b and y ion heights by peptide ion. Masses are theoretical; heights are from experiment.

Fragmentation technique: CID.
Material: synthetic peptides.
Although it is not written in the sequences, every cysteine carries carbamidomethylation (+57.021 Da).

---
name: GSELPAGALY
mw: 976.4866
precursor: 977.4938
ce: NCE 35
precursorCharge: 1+
mz: [423.224, 555.277, 591.314, 612.299, 683.336, 704.398, 796.420, 833.440]
intensity: [2.0, 7.0, 100.0, 6.0, 58.0, 13.0, 85.0, 2.0]
annotation: ["y4", "b6", "y6", "b7", "b8", "y7", "b9", "y8"]

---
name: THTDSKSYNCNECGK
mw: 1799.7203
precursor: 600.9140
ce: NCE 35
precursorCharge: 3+
mz: [239.114, 340.162, 364.165, 441.166, 455.188, 493.208, 522.697, 630.261, 670.315, 673.777, 719.289, 731.290, 767.281, 781.814, 799.304, 827.815, 881.324, 1044.387, 1131.419]
intensity: [20.4, 2.0, 6.1, 2.0, 6.1, 4.1, 8.2, 4.1, 6.1, 24.5, 2.0, 28.6, 8.2, 100.0, 4.1, 6.1, 4.1, 2.0, 4.1]
annotation: ["b2", "b3", "y3", "y7^2+", "b4", "y4", "y8^2+", "y10^2+", "b6", "y11^2+", "b12^2+", "y12^2+", "y6", "y13^2+", "b13^2+", "b14^2+", "y7", "y8", "y9"]

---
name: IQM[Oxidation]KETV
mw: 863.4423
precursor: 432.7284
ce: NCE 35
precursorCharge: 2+
mz: [219.134, 242.150, 323.665, 374.189, 376.186, 389.185, 476.271, 517.280, 623.307, 646.323, 747.371, 751.365]
intensity: [12.0, 42.0, 1.0, 40.0, 38.0, 4.0, 11.0, 4.0, 100.0, 17.0, 23.0, 14.0]
annotation: ["y2", "b2", "b5^2+", "b6^2+", "y6^2+", "b3", "y4", "b4", "y5", "b5", "b6", "y6"]

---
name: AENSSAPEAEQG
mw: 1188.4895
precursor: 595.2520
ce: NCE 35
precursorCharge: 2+
mz: [204.098, 315.130, 333.140, 402.162, 404.178, 489.194, 533.220, 560.231, 630.273, 701.310, 786.326, 788.342, 857.364, 875.374, 986.406]
intensity: [2.0, 3.0, 2.0, 3.0, 6.0, 8.0, 3.0, 76.0, 100.0, 10.0, 9.0, 4.0, 4.0, 2.0, 4.0]
annotation: ["y2", "b3", "y3", "b4", "y4", "b5", "y5", "b6", "y6", "y7", "b8", "y8", "b9", "y9", "b10"]

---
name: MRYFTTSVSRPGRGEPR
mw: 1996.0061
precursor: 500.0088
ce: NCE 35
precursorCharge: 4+
mz: [175.119, 272.172, 288.149, 384.709, 458.236, 467.252, 513.933, 516.274, 532.940, 555.810, 570.629, 575.955, 598.281, 599.326, 608.305, 614.337, 615.308, 649.850, 692.346, 699.328, 700.374]
intensity: [2.0, 24.0, 1.0, 1.0, 2.0, 2.0, 4.0, 1.0, 2.0, 2.0, 8.0, 100.0, 2.0, 3.0, 1.0, 4.0, 2.0, 4.0, 2.0, 2.0, 2.0]
annotation: ["y1", "y2", "b2", "y7^2+", "y4", "y13^3+", "b13^3+", "y14^3+", "b14^3+", "y10^2+", "y15^3+", "b15^3+", "b4", "y11^2+", "b16^3+", "y5", "b10^2+", "y12^2+", "b12^2+", "b5", "y13^2+"]

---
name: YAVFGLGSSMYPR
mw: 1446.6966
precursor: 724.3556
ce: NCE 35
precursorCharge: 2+
mz: [235.108, 272.172, 334.176, 399.184, 435.235, 481.245, 538.266, 557.771, 566.276, 607.305, 642.824, 651.350, 653.308, 708.372, 740.340, 795.404, 797.361, 882.436, 910.445, 967.467, 1013.476, 1114.535, 1176.539, 1213.603, 1273.592]
intensity: [10.0, 34.0, 13.0, 3.0, 32.0, 10.0, 7.0, 15.0, 14.0, 29.0, 1.0, 46.0, 24.0, 17.0, 29.0, 11.0, 100.0, 6.0, 18.0, 58.0, 15.0, 43.0, 45.0, 7.0, 2.0]
annotation: ["b2", "y2", "b3", "y7^2+", "y3", "b4", "b5", "y10^2+", "y4", "y11^2+", "y12^2+", "b6", "y5", "b7", "y6", "b8", "y7", "b9", "y8", "y9", "b10", "y10", "b11", "y11", "b12"]

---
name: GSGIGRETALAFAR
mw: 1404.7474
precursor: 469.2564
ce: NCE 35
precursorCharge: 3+
mz: [145.061, 175.119, 197.116, 202.082, 232.634, 246.156, 289.176, 315.166, 324.695, 329.169, 372.188, 375.219, 379.693, 393.224, 415.212, 439.740, 464.262, 507.272, 517.791, 528.289, 546.301, 577.346, 580.807, 602.844, 616.325, 631.354, 648.383, 657.331, 749.430, 758.379, 829.416, 942.500]
intensity: [2.0, 4.0, 1.0, 2.0, 5.0, 12.0, 31.0, 12.0, 6.0, 1.0, 1.0, 3.0, 8.0, 100.0, 45.0, 1.0, 90.0, 97.0, 4.0, 4.0, 88.0, 47.0, 13.0, 14.0, 4.0, 45.0, 13.0, 4.0, 1.0, 6.0, 24.0, 3.0]
annotation: ["b2", "y1", "y3^2+", "b3", "y4^2+", "y2", "y5^2+", "b4", "y6^2+", "b7^2+", "b5", "y7^2+", "b8^2+", "y3", "b9^2+", "y8^2+", "y4", "b11^2+", "y9^2+", "b6", "y10^2+", "y5", "b12^2+", "y11^2+", "b13^2+", "y12^2+", "y6", "b7", "y7", "b8", "b9", "b10"]

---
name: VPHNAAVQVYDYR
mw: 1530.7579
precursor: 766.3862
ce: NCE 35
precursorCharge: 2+
mz: [338.182, 590.305, 616.273, 668.326, 689.373, 715.341, 716.852, 843.400, 916.500, 942.468, 1013.505, 1084.542, 1194.590, 1198.585, 1335.644]
intensity: [14.0, 1.0, 2.0, 100.0, 2.0, 2.0, 8.0, 4.0, 1.0, 3.0, 5.0, 6.0, 8.0, 5.0, 2.0]
annotation: ["y2", "b6", "y4", "y11^2+", "b7", "y5", "y12^2+", "y6", "b9", "y7", "y8", "y9", "b11", "y10", "y11"]

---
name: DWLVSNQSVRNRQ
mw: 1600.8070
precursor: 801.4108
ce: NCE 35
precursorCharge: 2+
mz: [302.114, 303.178, 415.198, 417.220, 594.316, 650.858, 672.390, 715.341, 728.376, 743.897, 1185.601]
intensity: [5.0, 1.0, 4.0, 1.0, 1.0, 2.0, 3.0, 2.0, 19.0, 100.0, 2.0]
annotation: ["b2", "y2", "b3", "y3", "y10^2+", "y11^2+", "y5", "b6", "b12^2+", "y12^2+", "b10"]

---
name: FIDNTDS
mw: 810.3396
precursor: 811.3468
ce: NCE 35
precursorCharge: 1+
mz: [261.160, 322.124, 376.187, 436.167, 490.230, 551.194, 591.277, 664.278, 706.304]
intensity: [2.0, 3.0, 5.0, 4.0, 17.0, 19.0, 70.0, 1.0, 100.0]
annotation: ["b2", "y3", "b3", "y4", "b4", "y5", "b5", "y6", "b6"]

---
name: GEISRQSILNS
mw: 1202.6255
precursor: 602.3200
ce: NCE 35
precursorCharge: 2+
mz: [187.071, 300.155, 333.177, 387.187, 436.235, 446.261, 452.746, 509.288, 533.293, 543.289, 573.809, 661.352, 671.347, 758.379, 817.453, 871.463, 904.485, 1017.569]
intensity: [2.3, 5.8, 27.9, 2.3, 3.5, 7.0, 2.3, 33.7, 10.5, 17.4, 4.7, 10.5, 23.3, 23.3, 4.7, 100.0, 18.6, 5.8]
annotation: ["b2", "b3", "y3", "b4", "b8^2+", "y4", "y8^2+", "y9^2+", "y5", "b5", "y10^2+", "y6", "b6", "b7", "y7", "b8", "y8", "y9"]

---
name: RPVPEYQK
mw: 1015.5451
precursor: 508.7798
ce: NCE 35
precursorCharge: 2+
mz: [147.113, 225.645, 254.161, 275.171, 353.230, 371.698, 430.729, 435.727, 438.235, 450.282, 567.277, 579.325, 664.330, 742.388, 763.398, 860.451, 870.447]
intensity: [7.0, 6.0, 13.0, 10.0, 52.0, 8.0, 5.0, 13.0, 52.0, 32.0, 3.0, 100.0, 33.0, 51.0, 4.0, 15.0, 74.0]
annotation: ["y1", "b4^2+", "b2", "y2", "b3", "b6^2+", "y7^2+", "b7^2+", "y3", "b4", "y4", "b5", "y5", "b6", "y6", "y7", "b7"]